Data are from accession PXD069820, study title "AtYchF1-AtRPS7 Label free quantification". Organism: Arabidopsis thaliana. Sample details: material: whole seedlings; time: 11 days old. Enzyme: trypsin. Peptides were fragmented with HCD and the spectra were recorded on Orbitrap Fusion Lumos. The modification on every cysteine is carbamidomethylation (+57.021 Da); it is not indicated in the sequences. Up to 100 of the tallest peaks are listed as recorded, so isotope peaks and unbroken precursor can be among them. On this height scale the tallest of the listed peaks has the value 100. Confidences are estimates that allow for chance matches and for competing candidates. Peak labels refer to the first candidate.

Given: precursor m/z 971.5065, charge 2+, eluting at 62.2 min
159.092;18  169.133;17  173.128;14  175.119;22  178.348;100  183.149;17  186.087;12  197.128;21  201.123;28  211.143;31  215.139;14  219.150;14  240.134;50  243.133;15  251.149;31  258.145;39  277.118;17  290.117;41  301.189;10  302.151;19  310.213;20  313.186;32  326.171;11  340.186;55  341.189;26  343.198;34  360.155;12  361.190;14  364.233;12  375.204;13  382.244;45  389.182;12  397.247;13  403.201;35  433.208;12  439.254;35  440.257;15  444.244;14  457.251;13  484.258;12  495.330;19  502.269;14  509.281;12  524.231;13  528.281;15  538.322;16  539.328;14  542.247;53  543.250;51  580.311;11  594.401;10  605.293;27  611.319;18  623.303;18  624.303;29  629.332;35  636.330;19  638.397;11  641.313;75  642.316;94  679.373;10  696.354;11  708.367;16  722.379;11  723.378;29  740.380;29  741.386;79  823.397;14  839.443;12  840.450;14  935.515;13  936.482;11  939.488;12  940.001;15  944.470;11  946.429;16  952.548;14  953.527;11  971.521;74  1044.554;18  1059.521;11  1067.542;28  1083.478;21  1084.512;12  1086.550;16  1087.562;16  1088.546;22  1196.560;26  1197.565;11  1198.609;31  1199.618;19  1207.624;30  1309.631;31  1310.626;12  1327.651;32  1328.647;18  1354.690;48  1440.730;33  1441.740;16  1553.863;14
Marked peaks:
382.244: y3
495.330: y4
594.401: y5
952.548: y8
1198.609: y10
1327.651: y11
1440.730: y12
201.123: b2
258.145: b3
389.182: b4
502.269: b5
364.233: y3-H2O
935.515: y8-NH3
1309.631: y11-H2O
240.134: b3-H2O
484.258: b5-H2O
173.128: a2
361.190: a4
1199.618: y10 isotope
1310.626: y11-H2O isotope
1328.647: y11 isotope
1441.740: y12 isotope
Peptide call: VTGMLLEMDQTEVLHLL
Estimated probability: 0.99
Not ruled out: none close
Modified residues: none | Chemical formula: C85H144N20O27S2 | Theoretical neutral mass: 1940.9951 Da | Precursor error: +1.7 ppm | Share of listed intensity explained: 20% | Cleavages seen: 10 of 16 | Termini: one end was not made by the enzyme